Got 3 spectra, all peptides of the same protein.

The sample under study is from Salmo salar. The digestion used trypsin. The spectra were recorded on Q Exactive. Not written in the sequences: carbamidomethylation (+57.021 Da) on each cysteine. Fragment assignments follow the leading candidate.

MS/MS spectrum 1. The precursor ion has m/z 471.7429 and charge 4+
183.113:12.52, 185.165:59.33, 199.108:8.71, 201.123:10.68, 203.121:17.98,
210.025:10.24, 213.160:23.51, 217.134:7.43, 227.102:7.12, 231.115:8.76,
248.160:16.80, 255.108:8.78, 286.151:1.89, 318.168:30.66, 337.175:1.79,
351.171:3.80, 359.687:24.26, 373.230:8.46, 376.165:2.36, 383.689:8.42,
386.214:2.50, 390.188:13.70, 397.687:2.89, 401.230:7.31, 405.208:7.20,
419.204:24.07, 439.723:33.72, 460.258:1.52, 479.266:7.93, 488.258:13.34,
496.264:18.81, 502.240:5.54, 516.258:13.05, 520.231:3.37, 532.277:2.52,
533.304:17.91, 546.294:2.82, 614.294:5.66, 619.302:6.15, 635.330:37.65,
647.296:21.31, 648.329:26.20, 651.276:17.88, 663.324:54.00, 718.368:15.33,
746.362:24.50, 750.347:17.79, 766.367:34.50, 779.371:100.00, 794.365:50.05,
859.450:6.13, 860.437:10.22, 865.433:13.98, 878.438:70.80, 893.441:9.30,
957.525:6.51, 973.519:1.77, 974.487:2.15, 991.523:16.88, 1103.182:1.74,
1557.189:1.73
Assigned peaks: 248.16 -> y2 +TK | 533.30 -> y4 +RE | 648.33 -> y5 +D | 779.37 -> y6 +M | 390.19 -> y6 2+ | 878.44 -> y7 +V | 439.72 -> y7 2+ | 991.52 -> y8 +I | 496.26 -> y8 2+ | 419.20 -> b3 +FDR | 516.26 -> b4 +P | 663.32 -> b5 +F | 794.37 -> b6 +M | 397.69 -> b6 2+ | 973.52 -> y8-H2O | 974.49 -> y8-NH3 | 488.26 -> a4 | 635.33 -> a5 | 766.37 -> a6 | 185.17 -> internal VI-CO | 203.12 -> internal MV-CO | 213.16 -> internal VI | 231.12 -> internal MV | 286.15 -> internal RE | 376.17 -> internal PFM | 401.23 -> internal RPF | 502.24 -> internal VMDR
Candidates:
  FDRPFMVIVMDRETK	almost certain

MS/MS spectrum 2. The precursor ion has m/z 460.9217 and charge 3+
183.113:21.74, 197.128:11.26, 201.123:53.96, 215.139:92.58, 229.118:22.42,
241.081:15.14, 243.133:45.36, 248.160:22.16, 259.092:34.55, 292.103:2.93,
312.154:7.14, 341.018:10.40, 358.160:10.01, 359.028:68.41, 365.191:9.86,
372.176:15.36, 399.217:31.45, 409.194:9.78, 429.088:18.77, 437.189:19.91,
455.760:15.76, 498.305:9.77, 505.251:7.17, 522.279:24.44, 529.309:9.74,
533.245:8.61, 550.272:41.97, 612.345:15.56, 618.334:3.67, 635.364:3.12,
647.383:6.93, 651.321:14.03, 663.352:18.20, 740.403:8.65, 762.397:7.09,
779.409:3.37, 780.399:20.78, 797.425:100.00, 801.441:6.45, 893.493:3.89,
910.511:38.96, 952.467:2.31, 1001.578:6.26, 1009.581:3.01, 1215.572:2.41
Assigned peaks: 248.16 -> y2 +TK | 498.31 -> y4 +HI | 612.35 -> y5 +N | 740.40 -> y6 +Q | 797.43 -> y7 +G | 399.22 -> y7 2+ | 910.51 -> y8 +I | 455.76 -> y8 2+ | 1009.58 -> y9 +V | 243.13 -> b2 +LE | 372.18 -> b3 +E | 779.41 -> y7-H2O | 780.40 -> y7-NH3 | 215.14 -> a2 | 201.12 -> internal EV-CO | 229.12 -> internal EV | 241.08 -> internal EE-H2O | 259.09 -> internal EE | 358.16 -> internal EEV | 365.19 -> internal NHI | 437.19 -> internal GQNH
Candidates:
  LEEVIGQNHITK	almost certain

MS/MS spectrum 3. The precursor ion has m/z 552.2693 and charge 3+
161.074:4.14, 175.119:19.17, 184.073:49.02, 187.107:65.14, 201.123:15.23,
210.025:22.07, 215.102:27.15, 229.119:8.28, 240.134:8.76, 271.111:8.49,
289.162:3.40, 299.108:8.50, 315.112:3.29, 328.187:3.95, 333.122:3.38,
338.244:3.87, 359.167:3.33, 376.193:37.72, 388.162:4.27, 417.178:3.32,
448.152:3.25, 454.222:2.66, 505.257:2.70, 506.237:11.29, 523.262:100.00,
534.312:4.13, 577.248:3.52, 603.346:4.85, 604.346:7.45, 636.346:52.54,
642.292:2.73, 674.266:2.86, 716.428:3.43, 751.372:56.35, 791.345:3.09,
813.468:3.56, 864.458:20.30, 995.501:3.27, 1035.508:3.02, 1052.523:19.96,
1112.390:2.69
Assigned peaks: 175.12 -> y1 +R | 289.16 -> y2 +N | 376.19 -> y3 +S | 523.26 -> y4 +F | 636.35 -> y5 +I | 751.37 -> y6 +D | 864.46 -> y7 +L | 995.50 -> y8 +M | 1052.52 -> y9 +G | 215.10 -> b2 +DV | 328.19 -> b3 +L | 791.35 -> b8 | 359.17 -> y3-NH3 | 505.26 -> y4-H2O | 506.24 -> y4-NH3 | 642.29 -> b7-H2O | 187.11 -> a2 | 201.12 -> internal LS | 229.12 -> internal LD | 333.12 -> internal SGMG | 417.18 -> internal GMLD
Candidates:
  DVLSGMGMLDIFSNR	almost certain

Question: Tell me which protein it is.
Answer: Thyroxine-binding globulin (LOC106580072, A0A1S3NL72).

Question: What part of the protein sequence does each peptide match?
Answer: LEEVIGQNHITK (305-316), DVLSGMGMLDIFSNR (343-357), FDRPFMVIVMDRETK (410-424).

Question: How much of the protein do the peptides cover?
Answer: Of 438 residues, they cover 42 (10%).